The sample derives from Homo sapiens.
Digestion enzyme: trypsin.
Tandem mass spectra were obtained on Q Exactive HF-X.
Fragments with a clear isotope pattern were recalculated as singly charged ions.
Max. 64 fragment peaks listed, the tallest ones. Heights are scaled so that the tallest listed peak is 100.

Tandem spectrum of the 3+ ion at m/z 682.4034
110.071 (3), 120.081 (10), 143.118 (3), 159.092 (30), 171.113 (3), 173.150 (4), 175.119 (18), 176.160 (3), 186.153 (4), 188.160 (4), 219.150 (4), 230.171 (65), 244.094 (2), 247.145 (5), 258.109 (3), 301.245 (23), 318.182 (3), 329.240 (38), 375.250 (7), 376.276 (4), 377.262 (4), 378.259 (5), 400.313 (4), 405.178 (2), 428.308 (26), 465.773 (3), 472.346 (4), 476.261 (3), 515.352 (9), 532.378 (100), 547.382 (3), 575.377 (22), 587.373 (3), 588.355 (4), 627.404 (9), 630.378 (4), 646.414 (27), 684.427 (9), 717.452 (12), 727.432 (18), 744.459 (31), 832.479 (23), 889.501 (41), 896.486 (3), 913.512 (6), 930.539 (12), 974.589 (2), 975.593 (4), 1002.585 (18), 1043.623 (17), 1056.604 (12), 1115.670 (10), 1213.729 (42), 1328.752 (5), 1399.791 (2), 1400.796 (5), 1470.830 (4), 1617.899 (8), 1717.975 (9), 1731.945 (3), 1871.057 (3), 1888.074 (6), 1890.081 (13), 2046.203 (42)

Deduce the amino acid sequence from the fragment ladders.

For precursor m/z 682.4034 and charge 3+: neutral mass 2044.188 Da.

In the y series, reading runs from the C-terminus and begins at water plus a proton (19.018):
y1 175.119: +156.101 = R
y2 532.378: +357.259 = K(+229.16)
y4 744.459: +212.081 = possibly D + P
y5 930.539: +186.080 = W
y6 1043.623: +113.084 = L/I
y8 1213.729: +170.106 = possibly A + V, or G + L/I
y9 1328.752: +115.023 = D
y10 1399.791: +71.039 = A
y11 1470.830: +71.039 = A
y12 1617.899: +147.069 = F
Interval from the last y ion to the full peptide (MH+): 427.30 = maybe V + V, after taking off the terminal +229.16

b series from the N-terminal end, starting value H+ (1.007):
b1 329.240: +328.233 = V with the terminal +229.16
b2 428.308: +99.068 = V
b3 575.377: +147.069 = F
b4 646.414: +71.037 = A
b5 717.452: +71.038 = A
b6 832.479: +115.027 = D
b7 889.501: +57.022 = G
b8 1002.585: +113.084 = L/I
b9 1115.670: +113.085 = L/I

Result: [+229.1629]-VVFAADGLLW[gap 212.081]K[+229.1629]R, incomplete where a mass is shown. Leu and Ile weigh the same, so both are written L.

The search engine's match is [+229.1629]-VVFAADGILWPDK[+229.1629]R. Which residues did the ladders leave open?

Gap 212.081 -> PD (212.080)
Whole peptide: calculated 2044.188 Da, measured 2044.188.

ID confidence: secure
Peak annotations: {"120.081": "immonium F", "143.118": "int(GI-CO)", "159.092": "immonium W", "171.113": "int(GI)", "175.119": "y1+", "219.150": "int(VF-CO)", "230.171": "tag ion", "244.094": "int(ADG)", "247.145": "int(VF)", "258.109": "int(AAD)", "301.245": "a1+", "318.182": "int(VFA)", "329.240": "b1+", "400.313": "a2+", "405.178": "int(FAAD)", "428.308": "b2+", "465.773": "y5++", "515.352": "y2-NH3+", "532.378": "y2+", "547.382": "a3+", "575.377": "b3+", "630.378": "y3-NH3+", "646.414": "b4+", "717.452": "b5+", "727.432": "y4-NH3+", "744.459": "y4+", "832.479": "b6+", "889.501": "b7+", "913.512": "y5-NH3+", "930.539": "y5+", "974.589": "a8+", "1002.585": "b8+", "1043.623": "y6+", "1115.670": "b9+", "1213.729": "y8+", "1328.752": "y9+", "1399.791": "y10+", "1470.830": "y11+", "1617.899": "y12+"}